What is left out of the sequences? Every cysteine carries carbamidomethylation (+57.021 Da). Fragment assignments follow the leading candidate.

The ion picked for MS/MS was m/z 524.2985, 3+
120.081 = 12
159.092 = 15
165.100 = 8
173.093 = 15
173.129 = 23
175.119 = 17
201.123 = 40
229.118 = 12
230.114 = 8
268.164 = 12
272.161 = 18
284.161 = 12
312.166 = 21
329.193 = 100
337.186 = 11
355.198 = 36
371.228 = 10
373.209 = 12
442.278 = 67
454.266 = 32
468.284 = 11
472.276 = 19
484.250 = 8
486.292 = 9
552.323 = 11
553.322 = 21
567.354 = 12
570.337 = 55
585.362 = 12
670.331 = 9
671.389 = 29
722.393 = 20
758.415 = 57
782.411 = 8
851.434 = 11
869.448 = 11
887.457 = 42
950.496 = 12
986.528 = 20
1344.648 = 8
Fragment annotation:
175.119 y1+ +R
329.193 y3+ +PG
165.100 y3++
442.278 y4+ +L
570.337 y5+ +Q
671.389 y6+ +T
758.415 y7+ +S
887.457 y8+ +E
986.528 y9+ +V
201.123 b2+ +IS
486.292 b5+ +ITA
585.362 b6+ +V
312.166 y3-NH3+
869.448 y8-H2O+
468.284 b5-H2O+
567.354 b6-H2O+
173.129 a2+
173.093 internal TA
229.118 internal VE
230.114 internal TQ
268.164 internal LPG
272.161 internal TAV
371.228 internal TAVV
373.209 internal SITA
Shortlist:
#1 ISITAVVESTQLPGR (prob. 99%)
Modifications: none | Elemental formula: C68H119N19O23 | Mass error: +0.7 ppm | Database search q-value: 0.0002 | Protein: NADPH--cytochrome P450 reductase (cprA, A0A8S9A135) | Position in protein: 463-477 | Measured neutral mass: 1569.874 Da

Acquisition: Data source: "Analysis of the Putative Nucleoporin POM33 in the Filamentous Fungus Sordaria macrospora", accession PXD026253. The material is from Sordaria macrospora. The study asks which proteins interact with the putative nucleoporin POM33 in Sordaria macrospora, and whether it anchors the STRIPAK complex. TagRFP-T pulldowns from a POM33-TagRFP-T complemented deletion strain were compared with a free TagRFP-T control strain, with three biological replicates in two independent experiments, followed by label-free quantification. Conditions of this sample: material: mycelium; medium: biomalt maize medium (BMM), liquid; time: 3 days growth; extract: anti-TagRFP-T pulldown, in-gel tryptic digest. Proteolytic enzyme: trypsin. Spectra from Q Exactive HF. Fragments with a clear isotope pattern were recalculated as singly charged ions.